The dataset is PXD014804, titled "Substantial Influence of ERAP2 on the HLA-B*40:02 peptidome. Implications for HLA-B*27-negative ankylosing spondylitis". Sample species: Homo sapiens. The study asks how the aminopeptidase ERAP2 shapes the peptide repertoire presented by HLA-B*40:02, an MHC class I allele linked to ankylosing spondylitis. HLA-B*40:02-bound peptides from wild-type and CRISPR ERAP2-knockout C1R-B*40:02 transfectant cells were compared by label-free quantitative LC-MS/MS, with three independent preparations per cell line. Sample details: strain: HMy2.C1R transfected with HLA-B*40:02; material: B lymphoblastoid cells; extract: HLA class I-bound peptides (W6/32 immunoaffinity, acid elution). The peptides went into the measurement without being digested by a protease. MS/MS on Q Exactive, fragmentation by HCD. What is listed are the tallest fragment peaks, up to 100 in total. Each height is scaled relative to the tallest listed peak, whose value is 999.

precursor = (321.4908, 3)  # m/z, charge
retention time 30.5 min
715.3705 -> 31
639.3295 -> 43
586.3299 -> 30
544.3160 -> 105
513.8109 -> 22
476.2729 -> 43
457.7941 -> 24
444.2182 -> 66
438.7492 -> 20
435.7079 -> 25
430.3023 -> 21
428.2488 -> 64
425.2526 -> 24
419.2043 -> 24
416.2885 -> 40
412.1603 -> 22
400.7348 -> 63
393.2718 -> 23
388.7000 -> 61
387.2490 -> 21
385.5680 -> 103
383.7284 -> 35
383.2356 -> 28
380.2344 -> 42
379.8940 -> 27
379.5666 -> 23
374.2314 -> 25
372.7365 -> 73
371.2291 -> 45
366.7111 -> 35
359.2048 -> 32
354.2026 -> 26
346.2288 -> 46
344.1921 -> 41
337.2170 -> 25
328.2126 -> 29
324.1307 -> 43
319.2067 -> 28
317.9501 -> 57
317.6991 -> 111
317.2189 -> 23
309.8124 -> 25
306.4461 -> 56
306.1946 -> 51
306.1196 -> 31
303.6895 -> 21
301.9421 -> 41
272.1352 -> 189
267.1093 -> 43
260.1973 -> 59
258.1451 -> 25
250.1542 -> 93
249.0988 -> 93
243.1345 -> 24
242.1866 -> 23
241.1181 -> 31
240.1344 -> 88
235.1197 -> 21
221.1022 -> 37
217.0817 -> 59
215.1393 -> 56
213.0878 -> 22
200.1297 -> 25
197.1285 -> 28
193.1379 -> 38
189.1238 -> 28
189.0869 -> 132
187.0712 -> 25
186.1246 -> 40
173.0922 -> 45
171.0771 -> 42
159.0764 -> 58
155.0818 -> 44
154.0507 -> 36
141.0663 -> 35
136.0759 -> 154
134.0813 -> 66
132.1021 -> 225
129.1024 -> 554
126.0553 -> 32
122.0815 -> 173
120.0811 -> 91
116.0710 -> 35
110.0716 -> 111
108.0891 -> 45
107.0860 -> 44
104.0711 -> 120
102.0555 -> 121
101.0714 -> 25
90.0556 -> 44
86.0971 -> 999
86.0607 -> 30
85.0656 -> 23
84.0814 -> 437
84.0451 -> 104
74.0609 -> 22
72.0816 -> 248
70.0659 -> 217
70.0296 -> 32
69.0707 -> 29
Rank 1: GEHYSEKL 0.99
Modifications: none | Chemical formula: C42H63N11O15 | Calculated mass: 961.4505 Da | Mass error: +0.1 ppm | Explained intensity: 36% | Bonds covered: 5 of 7 | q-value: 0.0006 | Taxon: Homo sapiens | Measured neutral mass: 961.451 Da | Residues the ladder does not order: G1-E2, S5-E6
Assignments: 86.0971 (immonium L/I), 84.0814 (immonium K-17), 132.1021 (y1), 136.0759 (immonium Y), 102.0555 (immonium E), 110.0716 (immonium H), 84.0451 (immonium E-18), 444.2182 (y7-18^2+), 388.7000 (y6^2+), 260.1973 (y2), 159.0764 (a2), 371.2291 (y3-18), 324.1307 (b3), 476.2729 (y4), 639.3295 (y5), 306.1196 (b3-18), 187.0712 (b2), 242.1866 (y2-18)